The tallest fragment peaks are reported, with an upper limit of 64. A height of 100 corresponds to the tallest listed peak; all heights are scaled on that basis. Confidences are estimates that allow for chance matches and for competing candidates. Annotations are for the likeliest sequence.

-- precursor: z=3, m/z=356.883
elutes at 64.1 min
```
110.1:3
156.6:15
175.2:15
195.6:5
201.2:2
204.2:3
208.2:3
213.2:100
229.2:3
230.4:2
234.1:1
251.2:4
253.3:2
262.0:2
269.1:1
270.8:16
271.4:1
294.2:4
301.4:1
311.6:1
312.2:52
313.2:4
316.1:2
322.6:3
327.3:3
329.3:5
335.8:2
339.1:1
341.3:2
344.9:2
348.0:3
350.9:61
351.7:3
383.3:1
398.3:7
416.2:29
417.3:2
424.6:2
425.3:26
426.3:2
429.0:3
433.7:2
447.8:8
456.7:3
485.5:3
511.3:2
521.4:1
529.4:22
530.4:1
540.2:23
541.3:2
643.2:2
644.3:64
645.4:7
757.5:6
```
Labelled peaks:
mz,ion
110.1,immonium H
156.6,y(2)^2
175.2,y(1)
213.2,y(3)^2
270.8,y(4)^2
294.2,y(2)-H2O
312.2,y(2)
322.6,b(4)^2
327.3,y(5)^2
329.3,b(1)
350.9,precursor-H2O^3
398.3,b(2)-H2O
416.2,b(2)
417.3,b(2) M+1
425.3,y(3)
426.3,y(3) M+1
447.8,b(6)^2
529.4,b(3)
530.4,b(3) M+1
540.2,y(4)
541.3,y(4) M+1
644.3,b(4)
645.4,b(4) M+1
757.5,b(5)
Candidate peptides:
- [+229.1629]-VSLDLHR - confident
Chemical formula: C44[13C]4H82N13[15N]O13
Monoisotopic mass: 1067.6290 Da
Backbone bonds with an ion: 6 of 6
From protein: V-type proton ATPase subunit G (PAPYR_2501, A0ABQ8URV0)
Observed mass: 1067.627 Da
Order not fixed by the main ion series: none

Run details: The biological material was derived from Paratrimastix pyriformis. Experimental condition: material: cells; tmt channels: differential centrifugation subcellular fractions (LOPIT). Protease: trypsin. Peptides were fragmented with CID and the spectra were recorded on Orbitrap Fusion. Fragment masses are of low resolution, good to about 0.5 m/z.